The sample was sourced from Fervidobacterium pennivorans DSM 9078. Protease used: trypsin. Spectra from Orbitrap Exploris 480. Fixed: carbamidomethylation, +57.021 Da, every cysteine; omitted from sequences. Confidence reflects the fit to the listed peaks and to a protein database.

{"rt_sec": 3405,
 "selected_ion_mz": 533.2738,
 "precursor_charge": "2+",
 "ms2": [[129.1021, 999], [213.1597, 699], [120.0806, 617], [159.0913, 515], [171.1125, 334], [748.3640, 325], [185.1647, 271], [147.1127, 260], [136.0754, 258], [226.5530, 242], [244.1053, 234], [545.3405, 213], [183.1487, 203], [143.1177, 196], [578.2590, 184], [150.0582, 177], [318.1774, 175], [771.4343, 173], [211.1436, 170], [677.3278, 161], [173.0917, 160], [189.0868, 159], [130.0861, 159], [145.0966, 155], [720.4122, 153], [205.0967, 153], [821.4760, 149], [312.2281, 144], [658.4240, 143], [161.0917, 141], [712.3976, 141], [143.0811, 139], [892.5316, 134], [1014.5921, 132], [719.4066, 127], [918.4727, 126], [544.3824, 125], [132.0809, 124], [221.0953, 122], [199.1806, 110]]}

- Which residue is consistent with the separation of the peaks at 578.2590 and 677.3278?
  The spacing of 99.0688 matches valine (V), whose residue mass is 99.0684.

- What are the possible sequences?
  FGIAVMEGNK (confidence 99%)

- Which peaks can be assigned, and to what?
  immonium F (120.0806); y1-H2O (129.1021); y1-NH3 (130.0861); y1 (147.1127); b2 (205.0967); b3 (318.1774); y5 (578.2590); y6 (677.3278); b7 (748.3640); y9 (918.4727)

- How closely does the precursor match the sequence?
  Computed m/z 533.2735, giving +0.5 ppm error.

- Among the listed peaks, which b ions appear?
  b2, b3 and b7.

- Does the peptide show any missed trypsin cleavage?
  No missed sites.

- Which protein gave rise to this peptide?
  Glucose-1-phosphate thymidylylransferase, long form (Ferpe_1869, H9UEH5), residues 143 to 152.